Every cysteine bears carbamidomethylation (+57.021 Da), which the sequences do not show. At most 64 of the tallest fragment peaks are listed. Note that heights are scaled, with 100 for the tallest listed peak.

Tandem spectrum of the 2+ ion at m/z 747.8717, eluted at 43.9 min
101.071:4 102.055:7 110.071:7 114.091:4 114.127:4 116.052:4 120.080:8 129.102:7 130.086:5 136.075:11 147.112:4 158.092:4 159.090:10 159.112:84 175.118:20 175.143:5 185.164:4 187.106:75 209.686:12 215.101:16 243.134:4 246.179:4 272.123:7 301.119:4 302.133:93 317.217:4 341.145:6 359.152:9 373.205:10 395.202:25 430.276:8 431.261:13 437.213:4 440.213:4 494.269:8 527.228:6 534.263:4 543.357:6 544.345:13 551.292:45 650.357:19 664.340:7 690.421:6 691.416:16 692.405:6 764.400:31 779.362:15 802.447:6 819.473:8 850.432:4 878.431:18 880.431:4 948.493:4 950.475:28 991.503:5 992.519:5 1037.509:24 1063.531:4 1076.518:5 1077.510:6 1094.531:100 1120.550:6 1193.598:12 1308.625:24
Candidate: SVDVGSWNVGVGYR 99%
Modifications: none
Molecular formula: C66H99N19O21
Calculated monoisotopic mass: 1493.7263 Da
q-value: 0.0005
Measured neutral mass: 1493.729 Da
Peaks accounted for: y10 = 1094.531, b3 = 302.133, a2 = 159.112, b2 = 187.106, y5 = 551.292, y7 = 764.400, y8 = 950.475, y3 = 395.202, y12 = 1308.625, y9 = 1037.509, y1 = 175.118, y6 = 650.357, int(VD) = 215.101, y11 = 1193.598, Y immonium = 136.075, W immonium = 159.090, int(DVGS) = 359.152, y4 = 494.269, int(DVG) = 272.123, y10-NH3 = 1077.510, y10-H2O = 1076.518, y5-NH3 = 534.263, b5-H2O = 440.213, y1-NH3 = 158.092

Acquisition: Proteins were proteolysed with trypsin. Recorded on Q Exactive HF-X.